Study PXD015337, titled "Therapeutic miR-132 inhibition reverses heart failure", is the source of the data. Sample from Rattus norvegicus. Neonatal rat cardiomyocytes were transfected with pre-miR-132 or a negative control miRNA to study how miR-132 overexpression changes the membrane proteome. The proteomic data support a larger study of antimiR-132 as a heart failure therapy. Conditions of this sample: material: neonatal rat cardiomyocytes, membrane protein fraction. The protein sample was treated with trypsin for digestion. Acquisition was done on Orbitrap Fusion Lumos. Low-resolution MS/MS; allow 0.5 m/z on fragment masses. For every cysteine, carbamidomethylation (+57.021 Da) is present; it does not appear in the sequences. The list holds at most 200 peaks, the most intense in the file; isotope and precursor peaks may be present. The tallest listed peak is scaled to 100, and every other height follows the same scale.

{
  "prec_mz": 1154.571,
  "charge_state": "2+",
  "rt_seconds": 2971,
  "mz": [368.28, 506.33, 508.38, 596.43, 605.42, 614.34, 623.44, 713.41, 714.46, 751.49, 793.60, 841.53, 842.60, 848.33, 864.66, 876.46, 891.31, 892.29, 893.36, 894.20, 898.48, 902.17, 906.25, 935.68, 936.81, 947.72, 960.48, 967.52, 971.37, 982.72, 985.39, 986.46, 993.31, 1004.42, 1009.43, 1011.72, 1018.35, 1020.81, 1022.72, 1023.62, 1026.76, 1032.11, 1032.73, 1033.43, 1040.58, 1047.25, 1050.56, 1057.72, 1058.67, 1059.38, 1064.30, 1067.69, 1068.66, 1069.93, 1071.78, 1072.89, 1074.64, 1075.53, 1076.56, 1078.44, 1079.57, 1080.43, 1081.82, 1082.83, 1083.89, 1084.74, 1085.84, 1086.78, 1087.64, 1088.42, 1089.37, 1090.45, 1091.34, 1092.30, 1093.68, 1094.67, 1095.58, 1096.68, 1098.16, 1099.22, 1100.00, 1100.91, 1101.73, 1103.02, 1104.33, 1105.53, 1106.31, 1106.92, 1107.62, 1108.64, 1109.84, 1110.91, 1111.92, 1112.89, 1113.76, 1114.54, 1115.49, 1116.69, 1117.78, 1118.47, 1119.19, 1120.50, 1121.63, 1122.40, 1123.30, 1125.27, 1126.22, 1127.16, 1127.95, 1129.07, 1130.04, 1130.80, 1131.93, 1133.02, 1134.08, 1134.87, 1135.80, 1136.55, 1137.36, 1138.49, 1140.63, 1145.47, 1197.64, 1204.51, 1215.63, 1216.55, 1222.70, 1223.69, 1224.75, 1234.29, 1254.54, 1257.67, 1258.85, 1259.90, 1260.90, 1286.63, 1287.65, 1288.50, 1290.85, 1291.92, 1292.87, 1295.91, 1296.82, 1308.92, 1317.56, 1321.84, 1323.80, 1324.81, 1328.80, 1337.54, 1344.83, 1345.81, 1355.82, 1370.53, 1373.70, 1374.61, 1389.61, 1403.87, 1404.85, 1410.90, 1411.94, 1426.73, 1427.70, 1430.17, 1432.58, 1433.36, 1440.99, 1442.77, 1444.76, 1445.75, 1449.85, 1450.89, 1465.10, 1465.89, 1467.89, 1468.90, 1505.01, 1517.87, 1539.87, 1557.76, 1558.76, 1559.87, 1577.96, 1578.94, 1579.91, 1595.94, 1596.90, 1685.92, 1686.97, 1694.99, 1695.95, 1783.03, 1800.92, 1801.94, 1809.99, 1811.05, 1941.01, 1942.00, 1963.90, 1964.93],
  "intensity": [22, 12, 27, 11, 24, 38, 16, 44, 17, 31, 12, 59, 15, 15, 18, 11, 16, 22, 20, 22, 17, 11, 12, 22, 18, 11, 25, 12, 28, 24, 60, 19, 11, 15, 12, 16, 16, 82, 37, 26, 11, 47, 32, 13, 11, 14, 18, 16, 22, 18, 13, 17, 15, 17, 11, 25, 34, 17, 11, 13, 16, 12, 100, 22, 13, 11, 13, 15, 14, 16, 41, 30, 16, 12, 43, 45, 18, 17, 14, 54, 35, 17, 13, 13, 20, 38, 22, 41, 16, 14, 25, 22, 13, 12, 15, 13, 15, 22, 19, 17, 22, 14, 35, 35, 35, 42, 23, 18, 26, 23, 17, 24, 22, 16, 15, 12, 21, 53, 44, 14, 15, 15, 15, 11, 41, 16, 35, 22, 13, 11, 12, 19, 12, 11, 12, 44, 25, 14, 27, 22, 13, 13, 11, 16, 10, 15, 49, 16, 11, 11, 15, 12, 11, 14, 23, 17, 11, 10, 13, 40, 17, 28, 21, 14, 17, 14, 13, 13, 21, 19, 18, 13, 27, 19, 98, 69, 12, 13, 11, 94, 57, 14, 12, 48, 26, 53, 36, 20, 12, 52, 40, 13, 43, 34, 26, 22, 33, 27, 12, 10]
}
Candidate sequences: {"MHVMDVQGSTEASAIKDYVVK": 0.99}
Elemental formula: C99H162N26O33S2 | Theoretical neutral mass: 2307.1239 Da | Matched intensity: 44% | Bonds covered: 20 of 20 | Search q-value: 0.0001 | Protein match: Protein disulfide-isomerase A4 (Pdia4, P38659) | Position in protein: 369-389 | Protein's organism: Rattus norvegicus | Observed mass: 2307.127 Da
Fragment annotation:
| m/z | ion |
|---|---|
| 1081.82 | b20++ |
| 1467.89 | y14+ |
| 1557.76 | b15+ |
| 1020.81 | y19++ |
| 1468.90 | y14+ isotope |
| 985.39 | b9+ |
| 841.53 | b7+ |
| 1558.76 | b15+ isotope |
| 1595.94 | y15+ |
| 1694.99 | y16+ |
| 1323.80 | y12+ |
| 1032.11 | b19++ |
| 713.41 | b6+ |
| 1286.63 | b12+ |
| 1800.92 | b17+ |
| 1093.68 | y10+ |
| 1215.63 | b11+ |
| 1089.37 | y20++ |
| 1695.95 | y16+ isotope |
| 1410.90 | y13+ |
| 614.34 | b5+ |
| 1022.72 | y9+ |
| 1596.90 | y15+ isotope |
| 1222.70 | y11+ |
| 1801.94 | b17+ isotope |
| 1941.01 | y18+ |
| 751.49 | y6+ |
| 1426.73 | b14-H2O+ |
| 508.38 | y4+ |
| 1942.00 | y18+ isotope |
| 1809.99 | y17+ |
| 1023.62 | y9+ isotope |
| 1287.65 | b12+ isotope |
| 605.42 | y5-H2O+ |
| 1373.70 | b13+ |
| 935.68 | y8+ |
| 1811.05 | y17+ isotope |
| 368.28 | b3+ |
| 1223.69 | y11+ isotope |
| 1444.76 | b14+ |
| 1685.92 | b16+ |
| 986.46 | b9+ isotope |
| 1445.75 | b14+ isotope |
| 864.66 | y7+ |
| 1449.85 | y14-H2O+ |
| 1374.61 | b13+ isotope |
| 898.48 | b8+ |
| 1411.94 | y13+ isotope |
| 714.46 | b6+ isotope |
| 623.44 | y5+ |
| 1216.55 | b11+ isotope |
| 1324.81 | y12+ isotope |
| 842.60 | b7+ isotope |
| 1197.64 | b11-H2O+ |
| 1450.89 | y14-H2O+ isotope |
| 1963.90 | b18+ |
| 967.52 | b9-H2O+ |
| 1686.97 | b16+ isotope |
| 1964.93 | b18+ isotope |